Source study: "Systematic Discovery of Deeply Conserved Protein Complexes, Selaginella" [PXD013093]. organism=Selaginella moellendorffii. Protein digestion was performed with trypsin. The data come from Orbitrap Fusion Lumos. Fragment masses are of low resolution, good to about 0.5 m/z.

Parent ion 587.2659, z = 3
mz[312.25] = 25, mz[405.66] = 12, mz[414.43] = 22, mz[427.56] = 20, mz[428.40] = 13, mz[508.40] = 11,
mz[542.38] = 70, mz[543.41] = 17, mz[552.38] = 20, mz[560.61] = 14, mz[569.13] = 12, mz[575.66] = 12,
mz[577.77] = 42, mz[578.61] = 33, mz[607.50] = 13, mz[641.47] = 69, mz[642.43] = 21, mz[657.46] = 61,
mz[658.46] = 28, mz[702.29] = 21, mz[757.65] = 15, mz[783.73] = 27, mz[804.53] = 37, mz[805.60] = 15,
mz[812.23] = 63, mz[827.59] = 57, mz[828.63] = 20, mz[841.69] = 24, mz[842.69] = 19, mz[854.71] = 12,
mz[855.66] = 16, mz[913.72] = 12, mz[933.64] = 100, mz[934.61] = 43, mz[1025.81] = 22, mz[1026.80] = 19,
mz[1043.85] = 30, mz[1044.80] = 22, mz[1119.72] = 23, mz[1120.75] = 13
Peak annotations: y2 = 312.25, y3 = 427.56, y4 = 542.38, y5 = 641.47, y6 = 827.59, y6^2+ = 414.43, y8^2+ = 552.38, y11^2+ = 702.29, y12^2+ = 783.73, y13^2+ = 812.23, b6 = 657.46, b7 = 804.53, b8 = 933.64, b9 = 1119.72, b9^2+ = 560.61, y4 isotope = 543.41, y5 isotope = 642.43, b6 isotope = 658.46, b7 isotope = 805.60, y6 isotope = 828.63, b8 isotope = 934.61, b9 isotope = 1120.75
Interpretation: HGYIGEFEWVDDHR
Posterior probability: 99%
Close rivals: none
Intensity explained: 70% | Backbone bonds with an ion: 10 of 13 | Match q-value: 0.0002 | Protein: 40S ribosomal protein S15a (SELMODRAFT_228163, D8RPG1) | Protein positions: 44-57 | Measured neutral mass: 1758.776 Da